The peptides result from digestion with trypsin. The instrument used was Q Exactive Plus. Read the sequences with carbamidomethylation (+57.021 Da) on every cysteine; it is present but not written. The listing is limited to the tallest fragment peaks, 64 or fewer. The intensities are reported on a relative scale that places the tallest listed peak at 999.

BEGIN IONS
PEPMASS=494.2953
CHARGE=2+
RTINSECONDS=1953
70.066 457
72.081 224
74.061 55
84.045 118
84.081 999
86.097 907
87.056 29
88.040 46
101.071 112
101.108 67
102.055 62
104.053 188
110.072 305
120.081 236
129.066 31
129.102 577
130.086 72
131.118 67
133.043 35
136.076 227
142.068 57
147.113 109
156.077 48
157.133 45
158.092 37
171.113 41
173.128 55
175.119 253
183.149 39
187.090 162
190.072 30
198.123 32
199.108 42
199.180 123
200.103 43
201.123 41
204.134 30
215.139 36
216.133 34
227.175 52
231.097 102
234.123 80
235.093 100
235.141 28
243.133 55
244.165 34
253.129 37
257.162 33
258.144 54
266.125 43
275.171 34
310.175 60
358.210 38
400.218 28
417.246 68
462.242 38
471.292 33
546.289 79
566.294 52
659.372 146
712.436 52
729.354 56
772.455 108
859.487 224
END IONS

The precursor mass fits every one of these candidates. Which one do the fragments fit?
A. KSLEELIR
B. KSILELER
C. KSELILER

(B)
Matched b and y ion counts: 5 for A, 7 for B and 5 for C.

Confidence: firm, 99%
Explained peaks:
ion	m/z
imm(E-H2O)	84.045
imm(K-NH3)	84.081
imm(L/I)	86.097
a(1)	101.108
imm(E)	102.055
y(1)-NH3	158.092
y(1)	175.119
b(2)-H2O	198.123
b(2)-NH3	199.108
b(2)	216.133
y(3)-NH3	400.218
y(3)	417.246
y(4)	546.289
y(5)	659.372
y(6)	772.455
y(7)	859.487